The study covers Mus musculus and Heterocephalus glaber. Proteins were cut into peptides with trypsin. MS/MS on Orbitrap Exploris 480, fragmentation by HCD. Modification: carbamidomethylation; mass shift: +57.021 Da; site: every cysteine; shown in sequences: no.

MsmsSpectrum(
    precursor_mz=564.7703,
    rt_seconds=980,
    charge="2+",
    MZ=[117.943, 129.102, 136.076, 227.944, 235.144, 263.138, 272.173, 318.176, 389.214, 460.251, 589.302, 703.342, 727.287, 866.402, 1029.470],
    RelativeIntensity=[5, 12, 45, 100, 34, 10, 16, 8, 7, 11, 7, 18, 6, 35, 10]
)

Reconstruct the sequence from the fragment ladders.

The precursor ion (m/z 564.7703, charge 2+) has a neutral mass of 1127.526 Da.

Starting from water plus a proton (19.018), the y series reads from the C-terminus:
y 318.176: +299.158 = a gap that may be L/I + W (this step gives no order)
y 389.214: +71.038 = A
y 460.251: +71.037 = A
y 589.302: +129.051 = E
y 703.342: +114.040 = N
y 866.402: +163.060 = Y
y 1029.470: +163.068 = Y
Mass difference, last y ion to MH+: 99.06 = V

These steps get as far as VYYNEAA[299.158 Da], leaving the gaps open.

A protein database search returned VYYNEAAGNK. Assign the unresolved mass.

299.158 = GNK (calculated 299.159)
Total: 1127.525 Da calculated, 1127.526 Da from the precursor.

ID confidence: near certain
Ion assignments:
ion	m/z
y1-H2O+	129.102
Y immonium	136.076
a2+	235.144
b2+	263.138
y3+	318.176
y4+	389.214
y5+	460.251
y6+	589.302
y7+	703.342
y8+	866.402
y9+	1029.470